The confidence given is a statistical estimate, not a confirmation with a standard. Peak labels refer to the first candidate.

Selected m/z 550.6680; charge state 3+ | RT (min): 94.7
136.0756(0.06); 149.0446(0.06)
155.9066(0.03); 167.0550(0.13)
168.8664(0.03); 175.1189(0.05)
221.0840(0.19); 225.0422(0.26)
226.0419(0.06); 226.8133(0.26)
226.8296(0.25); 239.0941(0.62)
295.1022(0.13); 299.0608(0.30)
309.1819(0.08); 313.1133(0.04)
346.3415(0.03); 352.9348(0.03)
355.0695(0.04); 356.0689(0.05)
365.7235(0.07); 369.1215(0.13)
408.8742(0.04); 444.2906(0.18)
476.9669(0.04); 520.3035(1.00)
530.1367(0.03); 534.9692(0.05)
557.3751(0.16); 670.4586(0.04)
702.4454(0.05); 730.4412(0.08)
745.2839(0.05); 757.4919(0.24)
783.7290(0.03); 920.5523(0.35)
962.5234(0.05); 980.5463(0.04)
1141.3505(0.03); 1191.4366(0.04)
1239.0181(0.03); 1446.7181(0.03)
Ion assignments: 136.0756: immonium Y; 175.1189: y1; 444.2906: y4; 520.3035: b2; 557.3751: y5; 670.4586: y6; 702.4454: a4; 730.4412: b4; 757.4919: y7; 920.5523: y8; 962.5234: b6-18
Matches:
1. [TMTpro]-TNPLYSLLGVLR (99%)
PTMs: a TMTpro tag on the N-terminus
Theoretical neutral mass: 1648.9837 Da
Matched intensity: 42%
Backbone bonds with an ion: 7 of 11
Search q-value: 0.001
Species: Bdellovibrio bacteriovorus
Measured neutral mass: 1648.982 Da
Residues the ladder does not order: T1-N2, P3-L4, G9-L11

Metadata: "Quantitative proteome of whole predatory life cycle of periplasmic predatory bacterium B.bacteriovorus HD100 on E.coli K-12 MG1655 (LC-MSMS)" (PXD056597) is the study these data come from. Sample from Bdellovibrio bacteriovorus HD100. Protease used: trypsin. Data were collected on Orbitrap Fusion Lumos.